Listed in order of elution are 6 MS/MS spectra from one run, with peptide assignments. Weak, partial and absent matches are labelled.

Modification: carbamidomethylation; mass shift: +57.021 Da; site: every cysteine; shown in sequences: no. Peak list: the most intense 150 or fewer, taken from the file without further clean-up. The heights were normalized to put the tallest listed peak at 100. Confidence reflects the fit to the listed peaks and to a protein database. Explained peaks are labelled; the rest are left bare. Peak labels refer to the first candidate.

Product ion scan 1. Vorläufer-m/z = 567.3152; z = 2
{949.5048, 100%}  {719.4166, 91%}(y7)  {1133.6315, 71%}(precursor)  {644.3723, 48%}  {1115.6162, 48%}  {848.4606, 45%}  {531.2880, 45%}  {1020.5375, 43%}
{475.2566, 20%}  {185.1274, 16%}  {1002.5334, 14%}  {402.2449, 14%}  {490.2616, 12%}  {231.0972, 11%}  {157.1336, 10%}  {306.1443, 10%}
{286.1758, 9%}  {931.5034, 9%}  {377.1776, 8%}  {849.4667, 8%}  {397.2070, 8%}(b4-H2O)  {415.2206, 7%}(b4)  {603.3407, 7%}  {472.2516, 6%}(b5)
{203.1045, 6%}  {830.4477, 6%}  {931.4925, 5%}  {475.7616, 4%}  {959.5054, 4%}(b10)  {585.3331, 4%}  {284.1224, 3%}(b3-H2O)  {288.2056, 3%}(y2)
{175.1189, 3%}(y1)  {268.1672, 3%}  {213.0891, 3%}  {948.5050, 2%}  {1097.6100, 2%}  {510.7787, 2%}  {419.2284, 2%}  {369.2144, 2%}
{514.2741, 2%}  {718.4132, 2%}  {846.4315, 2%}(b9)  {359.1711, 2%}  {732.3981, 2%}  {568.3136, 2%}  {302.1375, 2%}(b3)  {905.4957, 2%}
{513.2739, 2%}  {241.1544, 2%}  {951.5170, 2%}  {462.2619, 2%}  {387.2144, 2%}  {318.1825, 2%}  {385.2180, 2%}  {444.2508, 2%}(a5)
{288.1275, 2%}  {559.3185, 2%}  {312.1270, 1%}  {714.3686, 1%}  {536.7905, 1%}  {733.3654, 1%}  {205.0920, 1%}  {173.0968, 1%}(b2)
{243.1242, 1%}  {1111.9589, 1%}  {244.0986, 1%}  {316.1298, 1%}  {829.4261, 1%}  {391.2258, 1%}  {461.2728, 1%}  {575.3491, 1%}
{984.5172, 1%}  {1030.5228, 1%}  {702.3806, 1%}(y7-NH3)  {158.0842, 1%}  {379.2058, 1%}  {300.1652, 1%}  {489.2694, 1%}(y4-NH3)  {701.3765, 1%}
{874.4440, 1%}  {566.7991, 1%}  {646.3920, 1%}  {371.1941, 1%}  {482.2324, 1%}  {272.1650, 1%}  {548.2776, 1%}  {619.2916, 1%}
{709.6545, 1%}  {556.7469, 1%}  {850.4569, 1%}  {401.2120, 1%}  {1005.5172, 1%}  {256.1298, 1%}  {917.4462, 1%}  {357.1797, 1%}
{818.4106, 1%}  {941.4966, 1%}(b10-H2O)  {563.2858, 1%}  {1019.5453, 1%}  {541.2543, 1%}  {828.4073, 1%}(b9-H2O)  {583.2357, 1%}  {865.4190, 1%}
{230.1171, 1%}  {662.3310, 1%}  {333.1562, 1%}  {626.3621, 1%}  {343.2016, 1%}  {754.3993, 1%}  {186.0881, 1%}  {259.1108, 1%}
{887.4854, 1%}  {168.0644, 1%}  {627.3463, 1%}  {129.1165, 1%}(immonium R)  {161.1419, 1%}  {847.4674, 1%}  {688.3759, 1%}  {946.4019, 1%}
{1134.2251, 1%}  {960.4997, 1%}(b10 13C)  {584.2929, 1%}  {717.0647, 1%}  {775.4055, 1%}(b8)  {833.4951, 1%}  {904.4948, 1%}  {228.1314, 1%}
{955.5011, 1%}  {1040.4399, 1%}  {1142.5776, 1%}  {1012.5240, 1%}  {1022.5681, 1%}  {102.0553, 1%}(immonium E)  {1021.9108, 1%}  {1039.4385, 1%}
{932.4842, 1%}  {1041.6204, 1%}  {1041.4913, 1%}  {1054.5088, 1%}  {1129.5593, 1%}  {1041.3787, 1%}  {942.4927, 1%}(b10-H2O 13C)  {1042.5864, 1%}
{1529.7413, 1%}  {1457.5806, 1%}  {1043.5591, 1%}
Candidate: TAELGVGFALR
Match confidence: confident, 98%
Calculated monoisotopic mass: 1132.6241 Da
Precursor error: -7.2 ppm
Intensity explained: 26%

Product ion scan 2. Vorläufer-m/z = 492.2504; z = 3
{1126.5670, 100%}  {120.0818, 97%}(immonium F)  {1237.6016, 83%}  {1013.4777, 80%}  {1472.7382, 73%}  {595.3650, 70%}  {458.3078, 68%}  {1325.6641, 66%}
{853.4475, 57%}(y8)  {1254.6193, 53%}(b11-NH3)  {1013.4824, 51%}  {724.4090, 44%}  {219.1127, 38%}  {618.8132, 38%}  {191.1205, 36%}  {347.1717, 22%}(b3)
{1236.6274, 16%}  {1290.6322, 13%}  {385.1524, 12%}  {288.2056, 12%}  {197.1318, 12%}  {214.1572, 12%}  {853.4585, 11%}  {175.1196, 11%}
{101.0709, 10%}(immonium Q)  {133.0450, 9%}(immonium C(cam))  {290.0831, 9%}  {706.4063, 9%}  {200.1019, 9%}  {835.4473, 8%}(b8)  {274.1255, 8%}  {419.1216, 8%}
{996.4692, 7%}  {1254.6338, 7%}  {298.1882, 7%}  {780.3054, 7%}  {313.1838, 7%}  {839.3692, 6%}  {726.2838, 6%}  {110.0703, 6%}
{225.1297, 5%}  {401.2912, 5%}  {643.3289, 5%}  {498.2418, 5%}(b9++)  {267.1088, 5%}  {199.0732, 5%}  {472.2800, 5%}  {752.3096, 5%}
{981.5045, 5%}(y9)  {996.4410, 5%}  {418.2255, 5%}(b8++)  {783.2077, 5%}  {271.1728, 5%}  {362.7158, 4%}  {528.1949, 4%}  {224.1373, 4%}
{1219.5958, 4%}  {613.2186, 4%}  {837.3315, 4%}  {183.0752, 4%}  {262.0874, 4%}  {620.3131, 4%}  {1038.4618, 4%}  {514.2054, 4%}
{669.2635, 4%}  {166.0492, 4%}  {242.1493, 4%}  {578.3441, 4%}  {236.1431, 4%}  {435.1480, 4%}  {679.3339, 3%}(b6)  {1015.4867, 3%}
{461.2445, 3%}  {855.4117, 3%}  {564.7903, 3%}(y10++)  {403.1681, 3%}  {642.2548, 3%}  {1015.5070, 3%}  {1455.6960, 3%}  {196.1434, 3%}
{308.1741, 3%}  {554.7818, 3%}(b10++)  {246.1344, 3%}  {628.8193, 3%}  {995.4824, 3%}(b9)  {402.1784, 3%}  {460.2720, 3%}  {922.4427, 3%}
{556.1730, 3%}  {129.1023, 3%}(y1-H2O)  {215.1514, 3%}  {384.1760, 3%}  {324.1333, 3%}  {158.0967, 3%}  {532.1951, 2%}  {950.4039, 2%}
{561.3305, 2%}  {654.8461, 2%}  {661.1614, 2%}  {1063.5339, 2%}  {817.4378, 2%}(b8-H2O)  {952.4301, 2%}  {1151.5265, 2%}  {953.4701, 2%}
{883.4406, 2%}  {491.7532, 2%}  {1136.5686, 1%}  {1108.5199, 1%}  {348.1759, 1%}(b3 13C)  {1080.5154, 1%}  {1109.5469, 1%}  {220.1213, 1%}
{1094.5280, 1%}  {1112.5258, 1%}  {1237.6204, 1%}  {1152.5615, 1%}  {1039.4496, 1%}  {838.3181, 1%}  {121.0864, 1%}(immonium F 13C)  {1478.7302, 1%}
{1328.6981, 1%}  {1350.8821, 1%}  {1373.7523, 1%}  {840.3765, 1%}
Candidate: FQAFKGVGCLYGK
Match confidence: likely, 65%
Alternatives: YSYMKSWAGLLR (unlikely, 5%); FAQFKGVGCLYGK (unlikely, 5%)

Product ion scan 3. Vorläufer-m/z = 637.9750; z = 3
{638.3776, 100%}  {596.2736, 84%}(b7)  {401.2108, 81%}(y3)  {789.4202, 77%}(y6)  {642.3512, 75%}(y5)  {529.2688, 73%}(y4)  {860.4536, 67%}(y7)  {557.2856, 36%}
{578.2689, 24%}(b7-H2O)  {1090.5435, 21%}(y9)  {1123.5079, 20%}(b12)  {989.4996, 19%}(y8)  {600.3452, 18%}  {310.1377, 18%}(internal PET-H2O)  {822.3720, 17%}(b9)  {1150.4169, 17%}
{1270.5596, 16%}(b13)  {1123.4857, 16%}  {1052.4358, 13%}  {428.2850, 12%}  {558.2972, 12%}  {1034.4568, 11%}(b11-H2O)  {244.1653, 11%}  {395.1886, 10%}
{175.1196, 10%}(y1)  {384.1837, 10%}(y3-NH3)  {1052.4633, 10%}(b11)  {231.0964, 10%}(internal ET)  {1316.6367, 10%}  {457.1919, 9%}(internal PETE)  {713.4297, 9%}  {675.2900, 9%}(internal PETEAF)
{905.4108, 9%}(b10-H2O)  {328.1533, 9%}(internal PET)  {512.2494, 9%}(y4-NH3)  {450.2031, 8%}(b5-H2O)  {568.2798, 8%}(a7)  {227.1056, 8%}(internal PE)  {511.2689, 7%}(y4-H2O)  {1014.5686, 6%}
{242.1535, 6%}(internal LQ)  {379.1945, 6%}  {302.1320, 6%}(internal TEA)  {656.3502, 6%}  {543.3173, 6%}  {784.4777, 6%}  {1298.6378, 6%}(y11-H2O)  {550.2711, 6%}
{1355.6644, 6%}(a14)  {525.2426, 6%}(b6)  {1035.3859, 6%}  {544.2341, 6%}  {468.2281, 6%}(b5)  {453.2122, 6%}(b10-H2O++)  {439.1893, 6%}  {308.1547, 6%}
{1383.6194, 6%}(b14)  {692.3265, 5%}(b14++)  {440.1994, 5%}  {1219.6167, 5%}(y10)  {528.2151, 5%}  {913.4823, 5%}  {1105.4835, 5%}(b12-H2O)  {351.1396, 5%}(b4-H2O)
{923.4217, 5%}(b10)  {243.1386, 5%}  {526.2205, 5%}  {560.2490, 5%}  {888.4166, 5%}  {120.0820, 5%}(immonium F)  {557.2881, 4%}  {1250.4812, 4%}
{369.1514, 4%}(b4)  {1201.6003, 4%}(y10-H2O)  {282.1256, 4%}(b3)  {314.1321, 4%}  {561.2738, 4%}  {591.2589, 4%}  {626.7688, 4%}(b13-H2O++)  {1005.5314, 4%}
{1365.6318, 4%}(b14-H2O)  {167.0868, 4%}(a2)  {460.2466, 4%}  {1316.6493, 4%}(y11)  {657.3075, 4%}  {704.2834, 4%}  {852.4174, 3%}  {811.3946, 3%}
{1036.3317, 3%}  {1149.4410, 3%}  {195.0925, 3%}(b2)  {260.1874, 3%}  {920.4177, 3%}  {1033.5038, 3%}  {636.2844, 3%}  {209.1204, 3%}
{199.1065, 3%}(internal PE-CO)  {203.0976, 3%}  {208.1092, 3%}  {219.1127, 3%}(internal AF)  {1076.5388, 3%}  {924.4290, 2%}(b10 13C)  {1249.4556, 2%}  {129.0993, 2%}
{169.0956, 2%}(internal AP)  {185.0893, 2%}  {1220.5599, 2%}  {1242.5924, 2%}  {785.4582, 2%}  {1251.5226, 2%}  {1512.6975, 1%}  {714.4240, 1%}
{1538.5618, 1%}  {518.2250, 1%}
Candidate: GHSSVGAPETEAFLQPER
Match confidence: confident, 99%
Calculated monoisotopic mass: 1910.9123 Da
Precursor error: -4.7 ppm
Intensity explained: 65%

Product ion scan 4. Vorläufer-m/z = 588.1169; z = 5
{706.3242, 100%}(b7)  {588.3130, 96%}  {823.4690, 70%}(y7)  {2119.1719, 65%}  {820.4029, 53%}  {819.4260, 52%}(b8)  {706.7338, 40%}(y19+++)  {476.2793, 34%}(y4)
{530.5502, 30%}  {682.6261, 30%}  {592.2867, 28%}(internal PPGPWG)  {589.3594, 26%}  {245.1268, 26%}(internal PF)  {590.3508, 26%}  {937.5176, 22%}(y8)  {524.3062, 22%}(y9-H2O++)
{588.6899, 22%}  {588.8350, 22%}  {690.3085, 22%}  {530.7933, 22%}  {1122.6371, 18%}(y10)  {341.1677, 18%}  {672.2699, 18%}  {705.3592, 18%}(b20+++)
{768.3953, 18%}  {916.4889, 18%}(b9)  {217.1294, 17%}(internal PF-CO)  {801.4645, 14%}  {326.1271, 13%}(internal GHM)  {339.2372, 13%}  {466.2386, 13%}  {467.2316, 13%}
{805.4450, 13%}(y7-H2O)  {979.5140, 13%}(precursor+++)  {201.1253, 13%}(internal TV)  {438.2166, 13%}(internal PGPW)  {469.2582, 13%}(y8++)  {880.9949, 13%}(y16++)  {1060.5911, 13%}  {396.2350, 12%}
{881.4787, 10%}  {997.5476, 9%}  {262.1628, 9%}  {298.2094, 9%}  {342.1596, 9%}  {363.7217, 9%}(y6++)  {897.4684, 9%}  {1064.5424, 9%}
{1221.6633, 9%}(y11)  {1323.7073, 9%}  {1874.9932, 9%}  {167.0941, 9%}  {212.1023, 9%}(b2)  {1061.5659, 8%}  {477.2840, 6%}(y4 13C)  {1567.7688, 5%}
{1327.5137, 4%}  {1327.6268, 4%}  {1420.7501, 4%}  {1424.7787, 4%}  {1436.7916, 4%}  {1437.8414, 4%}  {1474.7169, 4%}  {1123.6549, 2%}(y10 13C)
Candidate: NPPGPWGLPFIGHMLTVGKNPHLSLTR
Match confidence: probable, 90%
Calculated monoisotopic mass: 2935.5643 Da
Precursor error: -5.5 ppm
Intensity explained: 47%

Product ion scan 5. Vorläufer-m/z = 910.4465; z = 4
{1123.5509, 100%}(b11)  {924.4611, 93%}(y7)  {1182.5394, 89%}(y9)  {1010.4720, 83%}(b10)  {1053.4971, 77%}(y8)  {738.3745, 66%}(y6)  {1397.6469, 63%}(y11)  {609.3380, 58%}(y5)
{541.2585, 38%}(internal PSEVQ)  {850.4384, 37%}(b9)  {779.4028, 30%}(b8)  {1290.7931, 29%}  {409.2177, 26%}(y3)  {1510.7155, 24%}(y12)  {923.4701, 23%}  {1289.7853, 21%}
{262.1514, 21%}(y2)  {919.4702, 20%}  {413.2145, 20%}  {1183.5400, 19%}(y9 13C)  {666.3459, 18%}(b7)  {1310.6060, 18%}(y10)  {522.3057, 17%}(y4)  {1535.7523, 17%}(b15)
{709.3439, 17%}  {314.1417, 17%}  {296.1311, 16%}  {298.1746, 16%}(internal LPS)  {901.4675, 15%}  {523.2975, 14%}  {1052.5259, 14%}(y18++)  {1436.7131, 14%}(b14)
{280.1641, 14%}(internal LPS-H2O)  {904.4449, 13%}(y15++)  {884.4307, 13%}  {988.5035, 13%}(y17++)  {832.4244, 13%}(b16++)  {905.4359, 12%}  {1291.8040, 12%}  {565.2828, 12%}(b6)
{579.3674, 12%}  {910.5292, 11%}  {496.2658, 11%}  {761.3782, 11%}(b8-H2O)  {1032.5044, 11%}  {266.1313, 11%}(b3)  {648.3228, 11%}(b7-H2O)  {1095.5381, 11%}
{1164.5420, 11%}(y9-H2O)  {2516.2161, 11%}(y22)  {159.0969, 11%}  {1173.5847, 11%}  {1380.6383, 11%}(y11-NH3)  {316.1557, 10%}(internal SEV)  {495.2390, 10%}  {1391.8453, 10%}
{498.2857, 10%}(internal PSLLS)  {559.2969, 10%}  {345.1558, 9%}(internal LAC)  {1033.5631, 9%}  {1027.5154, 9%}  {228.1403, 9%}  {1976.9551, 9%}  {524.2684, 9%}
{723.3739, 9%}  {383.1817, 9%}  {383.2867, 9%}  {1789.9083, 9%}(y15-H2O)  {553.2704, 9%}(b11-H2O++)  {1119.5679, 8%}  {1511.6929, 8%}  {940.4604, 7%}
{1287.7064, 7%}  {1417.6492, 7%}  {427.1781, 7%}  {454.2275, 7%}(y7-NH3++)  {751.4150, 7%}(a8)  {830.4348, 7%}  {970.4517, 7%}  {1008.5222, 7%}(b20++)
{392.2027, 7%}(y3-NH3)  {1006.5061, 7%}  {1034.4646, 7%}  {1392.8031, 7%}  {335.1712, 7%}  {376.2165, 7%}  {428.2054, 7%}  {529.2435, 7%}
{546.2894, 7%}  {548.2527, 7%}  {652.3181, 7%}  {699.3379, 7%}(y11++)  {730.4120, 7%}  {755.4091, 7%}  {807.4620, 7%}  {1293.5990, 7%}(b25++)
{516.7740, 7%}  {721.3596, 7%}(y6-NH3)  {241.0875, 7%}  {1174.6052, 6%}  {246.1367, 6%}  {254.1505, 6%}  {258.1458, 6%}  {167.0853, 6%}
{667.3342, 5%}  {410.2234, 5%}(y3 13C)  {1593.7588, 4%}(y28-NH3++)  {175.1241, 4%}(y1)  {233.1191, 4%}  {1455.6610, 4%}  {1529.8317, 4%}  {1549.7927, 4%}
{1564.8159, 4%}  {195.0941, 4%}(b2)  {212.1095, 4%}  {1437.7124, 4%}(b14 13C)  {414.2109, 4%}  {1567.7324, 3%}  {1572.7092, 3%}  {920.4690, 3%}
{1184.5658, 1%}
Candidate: GHALGETLACLPSEVQPAPSLLSQEEWESLFSR
Match confidence: confident, 99%
Calculated monoisotopic mass: 3637.7723 Da
Precursor error: -4.2 ppm
Intensity explained: 65%

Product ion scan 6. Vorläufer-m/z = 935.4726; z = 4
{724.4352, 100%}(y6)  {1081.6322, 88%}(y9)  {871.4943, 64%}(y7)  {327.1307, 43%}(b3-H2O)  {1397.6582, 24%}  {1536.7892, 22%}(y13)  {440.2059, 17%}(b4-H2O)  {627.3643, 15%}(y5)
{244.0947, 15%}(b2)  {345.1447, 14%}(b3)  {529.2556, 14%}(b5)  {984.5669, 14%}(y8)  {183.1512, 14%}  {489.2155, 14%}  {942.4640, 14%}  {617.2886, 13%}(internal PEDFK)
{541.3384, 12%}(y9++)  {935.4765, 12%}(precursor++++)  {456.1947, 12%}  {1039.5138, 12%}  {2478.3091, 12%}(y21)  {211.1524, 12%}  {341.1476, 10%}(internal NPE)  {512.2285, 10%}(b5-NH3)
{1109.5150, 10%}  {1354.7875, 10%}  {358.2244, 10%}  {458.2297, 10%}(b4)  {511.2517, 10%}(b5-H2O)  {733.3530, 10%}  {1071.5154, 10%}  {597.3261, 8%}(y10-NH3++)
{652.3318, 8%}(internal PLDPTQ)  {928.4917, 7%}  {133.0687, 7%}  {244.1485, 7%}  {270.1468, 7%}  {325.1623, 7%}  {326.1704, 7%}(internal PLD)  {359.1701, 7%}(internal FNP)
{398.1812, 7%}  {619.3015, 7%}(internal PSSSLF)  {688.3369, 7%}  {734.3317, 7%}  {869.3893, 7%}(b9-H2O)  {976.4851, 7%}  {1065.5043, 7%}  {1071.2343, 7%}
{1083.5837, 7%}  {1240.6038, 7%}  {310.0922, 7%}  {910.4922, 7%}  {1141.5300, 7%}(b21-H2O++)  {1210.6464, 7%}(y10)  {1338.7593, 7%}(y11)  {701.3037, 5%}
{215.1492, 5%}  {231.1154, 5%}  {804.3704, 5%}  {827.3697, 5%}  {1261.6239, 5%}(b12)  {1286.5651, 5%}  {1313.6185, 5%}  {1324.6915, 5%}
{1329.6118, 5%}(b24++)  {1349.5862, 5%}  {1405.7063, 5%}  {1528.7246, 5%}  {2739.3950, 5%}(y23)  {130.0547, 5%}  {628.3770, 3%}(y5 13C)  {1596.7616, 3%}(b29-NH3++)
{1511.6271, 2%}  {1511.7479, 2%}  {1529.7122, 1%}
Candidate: DQTIAPSSSLFNPEDFKPLDPTQEPIFPPELLR
Match confidence: probable, 90%
Calculated monoisotopic mass: 3737.8829 Da
Precursor error: -5.8 ppm
Intensity explained: 64%

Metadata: The peptides come from proteins digested with trypsin.